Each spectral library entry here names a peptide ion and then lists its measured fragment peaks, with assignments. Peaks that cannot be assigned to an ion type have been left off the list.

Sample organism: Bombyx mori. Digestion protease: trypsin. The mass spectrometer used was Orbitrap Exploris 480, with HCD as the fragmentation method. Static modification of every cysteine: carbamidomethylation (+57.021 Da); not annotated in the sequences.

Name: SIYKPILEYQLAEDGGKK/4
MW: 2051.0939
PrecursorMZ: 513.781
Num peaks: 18
173.129 100 a2
183.149 16 internal PI-CO
186.125 9 internal GK
201.124 18 b2
211.145 14 internal PI
389.252 14 y4
453.270 9 internal PILE
504.280 13 y5
589.343 5 b5
633.318 16 y6
702.420 8 b6
704.359 33 y7
780.916 7 y14^2+
815.495 8 b7
817.445 22 y8
928.483 6 y9-NH3
944.544 9 b8
1108.572 5 y10
Match confidence: 99%

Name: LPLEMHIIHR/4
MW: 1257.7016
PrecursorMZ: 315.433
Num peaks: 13
175.119 100 y1
183.150 25 a2
211.144 14 b2
312.180 26 y2
338.207 26 y5^2+
340.188 14 internal PLE
403.726 11 y6^2+
425.263 49 y3
459.243 12 y7-H2O^2+
524.786 10 y8^2+
538.347 44 y4
675.406 20 y5
806.447 10 y6
Match confidence: 98%